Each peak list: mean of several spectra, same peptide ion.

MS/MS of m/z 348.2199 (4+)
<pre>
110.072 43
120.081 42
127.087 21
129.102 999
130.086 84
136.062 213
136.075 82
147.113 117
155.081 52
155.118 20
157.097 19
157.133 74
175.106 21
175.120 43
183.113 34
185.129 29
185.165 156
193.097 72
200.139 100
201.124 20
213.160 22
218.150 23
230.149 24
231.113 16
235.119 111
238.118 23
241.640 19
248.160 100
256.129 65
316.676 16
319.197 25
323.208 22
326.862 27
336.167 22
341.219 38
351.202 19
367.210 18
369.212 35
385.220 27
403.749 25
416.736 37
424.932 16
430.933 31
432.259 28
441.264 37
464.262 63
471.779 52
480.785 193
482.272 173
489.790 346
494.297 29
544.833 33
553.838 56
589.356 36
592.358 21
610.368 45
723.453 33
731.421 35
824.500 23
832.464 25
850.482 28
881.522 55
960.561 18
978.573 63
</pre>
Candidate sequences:
1. VLAKPGTIKPHTK (0.99)
Modified residues: none; Monoisotopic mass: 1388.8504 Da; Matched intensity: 78%; Bond coverage: 12 of 12
Fragment matches:
147.113	y1
248.160	y2
385.220	y3
482.272	y4
241.640	y4++
610.368	y5
723.453	y6
824.500	y7
881.522	y8
441.264	y8++
978.573	y9
489.790	y9++
326.862	y9+++
553.838	y10++
589.356	y11++
430.933	y12+++
213.160	b2
129.102	y1-H2O
130.086	y1-NH3
230.149	y2-H2O
367.210	y3-H2O
464.262	y4-H2O
592.358	y5-H2O
403.749	y7-H2O++
432.259	y8-H2O++
960.561	y9-H2O
480.785	y9-H2O++
544.833	y10-H2O++
185.165	a2
127.087	internal PG-CO
155.081	internal PG
157.133	internal LA-CO
185.129	internal LA
200.139	internal AK
235.119	internal PH
238.118	internal PGT-H2O
256.129	internal PGT
336.167	internal PHT
369.212	internal PGTI
110.072	imm H

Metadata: Taxon: Escherichia coli. The spectra were recorded with HCD fragmentation.